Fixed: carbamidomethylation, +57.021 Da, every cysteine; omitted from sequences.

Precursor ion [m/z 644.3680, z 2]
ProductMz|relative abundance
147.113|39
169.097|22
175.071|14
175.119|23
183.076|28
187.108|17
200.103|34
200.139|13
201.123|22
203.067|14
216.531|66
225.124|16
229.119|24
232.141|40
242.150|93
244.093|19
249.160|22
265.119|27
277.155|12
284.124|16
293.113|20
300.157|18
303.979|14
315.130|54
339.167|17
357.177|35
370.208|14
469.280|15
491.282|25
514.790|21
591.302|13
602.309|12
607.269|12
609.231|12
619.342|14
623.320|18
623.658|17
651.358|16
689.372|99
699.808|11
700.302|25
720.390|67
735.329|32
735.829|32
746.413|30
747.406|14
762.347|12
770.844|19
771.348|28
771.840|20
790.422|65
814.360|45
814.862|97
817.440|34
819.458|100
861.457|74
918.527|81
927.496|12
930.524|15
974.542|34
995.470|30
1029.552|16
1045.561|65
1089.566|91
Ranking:
1. GAIQVVTQGSSLK (0.99)
Chemical formula: C55H98N16O19; Precursor mass error: +1.6 ppm; Explained intensity: 24%; Bonds covered: 7 of 12; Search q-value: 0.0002; Protein match: D-3-phosphoglycerate dehydrogenase (PHGDH, Q5EAD2); Observed mass: 1286.721 Da; Residues the ladder does not order: G1-I3, G9-L12
Assigned peaks:
y8+: 819.458
b3+: 242.150
y9+: 918.527
y7+: 720.390
y1+: 147.113
y5+: 491.282
y10-H2O++: 514.790
y10-NH3+: 1029.552
b5+: 469.280
b4+: 370.208
y6+: 619.342
y6-NH3+: 602.309

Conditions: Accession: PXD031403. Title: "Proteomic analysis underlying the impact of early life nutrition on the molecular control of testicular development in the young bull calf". The sample was prepared from Bos taurus. The sample: material: testes parenchyma. Digestion protease: trypsin. Measured on Q Exactive (HCD).